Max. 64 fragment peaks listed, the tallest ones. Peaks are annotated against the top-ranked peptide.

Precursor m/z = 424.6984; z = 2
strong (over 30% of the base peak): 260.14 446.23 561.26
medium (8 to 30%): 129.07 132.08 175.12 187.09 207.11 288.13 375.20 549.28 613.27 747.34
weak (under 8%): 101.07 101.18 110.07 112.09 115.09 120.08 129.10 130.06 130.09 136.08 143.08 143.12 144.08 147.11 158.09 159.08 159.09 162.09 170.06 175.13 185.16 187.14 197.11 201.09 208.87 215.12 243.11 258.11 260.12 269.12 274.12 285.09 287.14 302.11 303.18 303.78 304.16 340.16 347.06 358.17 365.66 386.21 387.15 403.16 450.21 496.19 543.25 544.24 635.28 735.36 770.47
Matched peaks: 175.12 is y1+ | 304.16 is y2+ | 375.20 is y3+ | 446.23 is y4+ | 561.26 is y5+ | 747.34 is y6+ | 288.13 is b2+ | 403.16 is b3+ | 158.09 is y1-NH3+ | 287.14 is y2-NH3+ | 358.17 is y3-NH3+ | 543.25 is y5-H2O+ | 544.24 is y5-NH3+ | 365.66 is y6-NH3++ | 260.14 is a2+ | 115.09 is internal-AA-CO | 143.08 is internal-AA | 201.09 is internal-AE | 258.11 is internal-DAA | 274.12 is internal-WD-CO | 302.11 is internal-WD | 387.15 is internal-DAAE | 112.09 is immonium R-NH3 | 159.09 is immonium W
Rank 1: TWDAAER (prob. 99%)
PTMs: none
Formula: C36H53N11O13
Calculated monoisotopic mass: 847.3824 Da
Mass error: -0.2 ppm
Intensity explained: 58%
Bonds covered: 6 of 6
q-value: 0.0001
Protein: Versican core protein (VCAN, P13611)
Species: Homo sapiens

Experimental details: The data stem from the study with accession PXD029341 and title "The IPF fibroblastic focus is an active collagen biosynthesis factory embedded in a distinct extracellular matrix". Sample organism: Homo sapiens. Sample details: material: lung tissue, laser capture microdissected; clinical group: idiopathic pulmonary fibrosis. The protease used was trypsin. Spectra from Q Exactive HF, fragmentation method HCD.